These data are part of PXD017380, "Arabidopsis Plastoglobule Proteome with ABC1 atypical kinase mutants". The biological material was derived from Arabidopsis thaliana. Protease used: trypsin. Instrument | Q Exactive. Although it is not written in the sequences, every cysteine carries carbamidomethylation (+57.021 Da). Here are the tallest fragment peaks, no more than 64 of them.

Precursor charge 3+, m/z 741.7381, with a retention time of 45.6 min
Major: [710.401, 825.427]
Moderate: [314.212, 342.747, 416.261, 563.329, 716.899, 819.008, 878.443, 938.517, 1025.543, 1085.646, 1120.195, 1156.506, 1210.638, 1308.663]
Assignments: {"y4": 416.261, "y5": 563.329, "y6": 710.401, "y7": 825.427, "y8": 938.517, "y9": 1025.543, "y11": 1210.638, "b3": 314.212}
Suggested sequence: IVTLVDQFPGQSIDFFGALR
Confidence in the match: 90%
Modified residues: none | Monoisotopic mass: 2222.1736 Da | Precursor mass error: +8.5 ppm | Bond coverage: 8 of 19 | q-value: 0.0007 | Observed mass: 2222.192 Da | Cleavage: one end was not made by the enzyme